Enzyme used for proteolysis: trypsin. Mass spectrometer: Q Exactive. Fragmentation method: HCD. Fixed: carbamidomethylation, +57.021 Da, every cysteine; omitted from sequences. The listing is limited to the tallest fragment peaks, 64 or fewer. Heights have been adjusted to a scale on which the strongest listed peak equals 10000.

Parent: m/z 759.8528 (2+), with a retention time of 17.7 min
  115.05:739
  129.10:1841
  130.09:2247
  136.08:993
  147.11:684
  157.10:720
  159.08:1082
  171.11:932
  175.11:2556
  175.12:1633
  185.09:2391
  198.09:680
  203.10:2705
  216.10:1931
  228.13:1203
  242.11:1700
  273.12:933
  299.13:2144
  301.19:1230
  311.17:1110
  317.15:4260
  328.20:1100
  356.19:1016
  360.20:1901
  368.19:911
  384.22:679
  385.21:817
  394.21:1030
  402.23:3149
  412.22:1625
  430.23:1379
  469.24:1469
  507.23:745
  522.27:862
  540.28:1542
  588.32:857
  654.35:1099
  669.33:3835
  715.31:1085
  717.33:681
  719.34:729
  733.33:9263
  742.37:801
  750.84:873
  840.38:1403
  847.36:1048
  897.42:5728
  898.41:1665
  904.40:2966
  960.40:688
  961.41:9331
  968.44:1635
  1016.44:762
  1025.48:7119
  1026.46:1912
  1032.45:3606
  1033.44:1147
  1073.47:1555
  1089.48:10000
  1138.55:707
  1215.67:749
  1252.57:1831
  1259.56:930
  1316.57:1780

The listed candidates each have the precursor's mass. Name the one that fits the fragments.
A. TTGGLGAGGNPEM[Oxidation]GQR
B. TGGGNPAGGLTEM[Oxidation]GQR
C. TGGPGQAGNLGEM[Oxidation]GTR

A
b and y ions matched to peaks: 13 for A, 6 for B and 3 for C.

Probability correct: 99%
Ions assigned:
| m/z | ion |
|---|---|
| 175.12 | y1 |
| 360.20 | y3 |
| 507.23 | y4 |
| 733.33 | y6 |
| 847.36 | y7 |
| 904.40 | y8 |
| 961.41 | y9 |
| 1032.45 | y10 |
| 1089.48 | y11 |
| 1259.56 | y13 |
| 203.10 | b2 |
| 317.15 | b4 |
| 430.23 | b5 |
| 669.33 | y6-CH4SO |
| 715.31 | y6-H2O |
| 897.42 | y9-CH4SO |
| 1025.48 | y11-CH4SO |
| 1138.55 | y12-CH4SO |
| 185.09 | b2-H2O |
| 242.11 | b3-H2O |
| 299.13 | b4-H2O |
| 412.22 | b5-H2O |
| 469.24 | b6-H2O |
| 540.28 | b7-H2O |
| 175.11 | a2 |
| 402.23 | a5 |
| 750.84 | prec-H2O^2 |
| 115.05 | internal GG |
| 159.08 | internal TG |
| 171.11 | internal GL |
| 198.09 | internal TGG-H2O |
| 216.10 | internal TGG |
| 228.13 | internal GGL |